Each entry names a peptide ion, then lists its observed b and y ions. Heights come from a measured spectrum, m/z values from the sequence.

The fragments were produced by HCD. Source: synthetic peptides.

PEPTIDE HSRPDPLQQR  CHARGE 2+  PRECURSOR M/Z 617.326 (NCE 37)
175.1190 ... 0.188 <y1>
225.0982 ... 0.108 <b2>
381.1993 ... 0.098 <b3>
593.2791 ... 0.644 <b5>
641.3729 ... 1.000 <y5>
803.4158 ... 0.036 <b7>
853.4526 ... 0.121 <y7>
931.4744 ... 0.035 <b8>
1059.5330 ... 0.068 <b9>

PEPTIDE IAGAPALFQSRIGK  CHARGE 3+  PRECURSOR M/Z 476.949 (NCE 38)
147.1128 ... 0.046 <y1>
185.1284 ... 0.245 <b2>
204.1343 ... 0.094 <y2>
242.1499 ... 0.264 <b3>
313.1870 ... 0.021 <b4>
317.2183 ... 0.059 <y3>
410.2398 ... 0.063 <b5>
418.2429 ... 0.048 <y7^2>
473.3195 ... 0.020 <y4>
474.7849 ... 0.101 <y8^2>
481.2769 ... 0.045 <b6>
510.3035 ... 0.070 <y9^2>
558.8298 ... 0.413 <y10^2>
560.3515 ... 0.307 <y5>
594.3484 ... 0.016 <y11^2>
594.3610 ... 0.016 <b7>
688.4100 ... 0.499 <y6>
835.4785 ... 1.000 <y7>
948.5625 ... 0.601 <y8>
1019.5997 ... 0.427 <y9>
1116.6523 ... 0.201 <y10>

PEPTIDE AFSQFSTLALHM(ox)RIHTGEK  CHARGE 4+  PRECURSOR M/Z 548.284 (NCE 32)
147.1128 ... 0.198 <y1>
219.1128 ... 0.396 <b2>
306.1448 ... 0.025 <b3>
333.1768 ... 0.046 <y3>
434.2245 ... 0.141 <y4>
474.5942 ... 0.039 <y12^3>
494.2556 ... 0.041 <y8^2>
508.2768 ... 0.047 <y13^3>
537.2875 ... 0.111 <y14^3>
562.7851 ... 0.190 <y9^2>
571.2834 ... 0.042 <y5>
586.3032 ... 0.125 <b15^3>
586.3103 ... 0.125 <y15^3>
602.3115 ... 0.085 <b11^2>
619.3271 ... 0.160 <y10^2>
654.8457 ... 0.446 <y11^2>
684.3675 ... 0.102 <y6>
711.3878 ... 0.274 <y12^2>
761.9116 ... 0.371 <y13^2>
805.4276 ... 0.602 <y14^2>
878.9512 ... 1.000 <b15^2>
878.9618 ... 1.000 <y15^2>

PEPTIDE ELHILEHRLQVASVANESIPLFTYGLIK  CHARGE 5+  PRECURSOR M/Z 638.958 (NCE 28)
147.1128 ... 0.115 <y1>
187.1441 ... 0.057 <y3^2>
243.1339 ... 0.046 <b2>
260.1969 ... 0.059 <y2>
373.2809 ... 0.030 <y3>
380.1928 ... 0.125 <b3>
430.3024 ... 0.090 <y4>
456.9297 ... 0.021 <b11^3>
480.6088 ... 0.018 <b12^3>
493.2769 ... 0.082 <b4>
509.6194 ... 0.088 <b13^3>
514.7855 ... 0.026 <b8^2>
526.3130 ... 1.000 <y9^2>
566.3213 ... 0.047 <b15^3>
571.3275 ... 0.022 <b9^2>
593.3657 ... 0.124 <y5>
604.3356 ... 0.074 <b16^3>
635.3568 ... 0.114 <b10^2>
647.3498 ... 0.158 <b17^3>
684.8909 ... 0.126 <b11^2>
694.4134 ... 0.230 <y6>
720.4095 ... 0.156 <b12^2>
735.4036 ... 0.048 <b6>
746.4061 ... 0.118 <b20^3>
763.9255 ... 0.479 <b13^2>
813.4597 ... 0.420 <b14^2>
841.4818 ... 0.542 <y7>
848.9783 ... 0.675 <b15^2>
872.4625 ... 0.041 <b7>
905.9998 ... 0.443 <b16^2>
954.5659 ... 0.136 <y8>
970.5211 ... 0.142 <b17^2>
1014.0370 ... 0.109 <b18^2>
1015.5571 ... 0.042 <b27^3>
1051.6187 ... 0.803 <y9>

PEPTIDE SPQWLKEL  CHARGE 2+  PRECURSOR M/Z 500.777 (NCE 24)
132.1019 ... 0.330 <y1>
185.0921 ... 0.351 <b2>
261.1445 ... 0.165 <y2>
313.1506 ... 0.167 <b3>
370.7081 ... 0.015 <b6^2>
389.2395 ... 0.472 <y3>
408.7343 ... 0.394 <y6^2>
435.2294 ... 0.582 <b7^2>
457.2607 ... 1.000 <y7^2>
499.2299 ... 0.283 <b4>
502.3235 ... 0.419 <y4>
612.3140 ... 0.406 <b5>
688.4028 ... 0.657 <y5>
740.4090 ... 0.250 <b6>
816.4614 ... 0.406 <y6>
869.4516 ... 0.518 <b7>
913.5142 ... 0.037 <y7>